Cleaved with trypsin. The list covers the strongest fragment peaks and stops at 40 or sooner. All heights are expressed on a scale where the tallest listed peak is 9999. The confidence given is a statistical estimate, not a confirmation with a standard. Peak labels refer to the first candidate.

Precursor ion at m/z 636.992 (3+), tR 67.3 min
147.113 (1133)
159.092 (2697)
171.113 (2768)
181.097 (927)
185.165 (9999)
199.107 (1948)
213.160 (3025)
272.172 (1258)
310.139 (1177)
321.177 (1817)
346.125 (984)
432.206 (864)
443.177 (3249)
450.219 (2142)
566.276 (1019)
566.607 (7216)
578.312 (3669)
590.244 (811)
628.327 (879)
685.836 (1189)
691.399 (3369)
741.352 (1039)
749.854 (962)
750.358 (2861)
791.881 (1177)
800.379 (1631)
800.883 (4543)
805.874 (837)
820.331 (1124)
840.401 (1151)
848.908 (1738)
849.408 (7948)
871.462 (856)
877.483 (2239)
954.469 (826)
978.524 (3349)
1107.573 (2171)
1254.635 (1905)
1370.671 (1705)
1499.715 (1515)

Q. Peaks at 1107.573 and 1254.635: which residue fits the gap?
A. It works out to 147.062, which fits phenylalanine (F) (residue mass 147.068).

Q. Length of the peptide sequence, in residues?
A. Peptide length = 16 residues.

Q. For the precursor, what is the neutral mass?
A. Result 1907.954 Da; calc: (m/z − 1.00728) × 3.

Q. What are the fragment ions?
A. 147.113 (y1); 159.092 (immonium W); 171.113 (internal PT-CO); 181.097 (internal PT-H2O); 185.165 (a2); 199.107 (internal PT); 213.160 (b2); 321.177 (y3); 346.125 (internal TED); 432.206 (y4-H2O); 443.177 (internal PTED); 450.219 (y4); 566.276 (y14+++); 578.312 (y5); 590.244 (internal PTEDF); 691.399 (y6); 749.854 (y12++); 800.379 (y13++); 848.908 (y14++); 877.483 (y7); 978.524 (y8); 1107.573 (y9); 1254.635 (y10)

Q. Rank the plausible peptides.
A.
  IVPTEDFETWLKESSK 0.99